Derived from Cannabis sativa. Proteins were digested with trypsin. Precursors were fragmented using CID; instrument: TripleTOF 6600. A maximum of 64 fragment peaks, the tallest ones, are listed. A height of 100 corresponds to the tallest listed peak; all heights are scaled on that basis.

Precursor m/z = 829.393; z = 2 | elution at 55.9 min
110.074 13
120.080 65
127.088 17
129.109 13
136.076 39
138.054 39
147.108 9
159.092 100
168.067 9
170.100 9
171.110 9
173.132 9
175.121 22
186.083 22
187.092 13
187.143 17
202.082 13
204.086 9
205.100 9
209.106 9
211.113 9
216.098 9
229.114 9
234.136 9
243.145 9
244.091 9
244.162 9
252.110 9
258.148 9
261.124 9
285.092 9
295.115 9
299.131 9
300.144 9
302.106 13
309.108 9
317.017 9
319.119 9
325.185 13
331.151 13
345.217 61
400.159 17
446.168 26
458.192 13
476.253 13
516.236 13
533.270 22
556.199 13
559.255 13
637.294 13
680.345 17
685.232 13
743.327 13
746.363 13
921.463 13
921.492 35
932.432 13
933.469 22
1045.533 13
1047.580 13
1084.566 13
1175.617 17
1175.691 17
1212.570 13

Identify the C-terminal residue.
Lysine (K).

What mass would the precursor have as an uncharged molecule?
1656.771 Da, i.e. (m/z − 1.00728) × 2.

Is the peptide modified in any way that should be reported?
No modifications to list.

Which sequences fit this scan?
SGWDQYGLAFGMPTK
Estimated probability: 98%

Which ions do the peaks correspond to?
345.217 y3 | 476.253 y4 | 533.270 y5 | 680.345 y6 | 921.492 y9 | 1084.566 y10 | 446.168 b4 | 120.080 immonium F | 136.076 immonium Y | 159.092 immonium W

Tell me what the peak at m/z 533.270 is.
Peak at m/z 533.270, assigned y5: the last 5 residues (GMPTK), charge 1+.

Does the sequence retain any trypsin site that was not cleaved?
None.